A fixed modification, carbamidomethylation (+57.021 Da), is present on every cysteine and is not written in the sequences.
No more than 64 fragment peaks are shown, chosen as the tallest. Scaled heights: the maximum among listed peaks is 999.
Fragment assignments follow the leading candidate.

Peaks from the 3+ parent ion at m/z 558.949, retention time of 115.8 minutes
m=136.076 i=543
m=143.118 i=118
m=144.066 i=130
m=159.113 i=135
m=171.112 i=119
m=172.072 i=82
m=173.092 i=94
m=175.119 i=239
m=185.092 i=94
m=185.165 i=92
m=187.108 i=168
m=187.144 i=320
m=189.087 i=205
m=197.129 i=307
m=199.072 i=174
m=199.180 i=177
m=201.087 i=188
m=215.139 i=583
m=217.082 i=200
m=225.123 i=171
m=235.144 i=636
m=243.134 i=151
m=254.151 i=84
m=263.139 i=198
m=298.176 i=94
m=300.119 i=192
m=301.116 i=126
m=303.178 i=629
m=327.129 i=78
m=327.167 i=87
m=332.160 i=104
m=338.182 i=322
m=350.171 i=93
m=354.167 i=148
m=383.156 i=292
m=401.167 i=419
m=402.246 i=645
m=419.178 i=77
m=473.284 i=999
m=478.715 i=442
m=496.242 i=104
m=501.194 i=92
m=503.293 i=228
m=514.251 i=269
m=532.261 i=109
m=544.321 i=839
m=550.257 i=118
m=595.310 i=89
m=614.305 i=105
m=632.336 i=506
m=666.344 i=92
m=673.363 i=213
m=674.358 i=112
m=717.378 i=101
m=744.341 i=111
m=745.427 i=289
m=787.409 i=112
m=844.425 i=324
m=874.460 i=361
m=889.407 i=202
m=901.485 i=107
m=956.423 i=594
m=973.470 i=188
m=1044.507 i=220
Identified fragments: {"175.119": "y1+", "189.087": "a2+", "199.072": "b2-H2O+", "217.082": "b2+", "300.119": "b3-H2O+", "301.116": "EGN internal", "303.178": "y3+", "401.167": "b4-H2O+", "402.246": "y4+", "419.178": "b4+", "473.284": "y5+", "514.251": "b5-H2O+", "532.261": "b5+", "544.321": "y6+", "673.363": "y7+", "787.409": "y8+", "844.425": "y9+", "973.470": "y10+", "1044.507": "y11+"}
Call: DTTTIVAEGNEAAVGAR
ID confidence: 99%
PTMs: none | Molecular formula: C68H115N21O28

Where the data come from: The sample was digested using trypsin. Peptides were fragmented with HCD and the spectra were recorded on Q Exactive.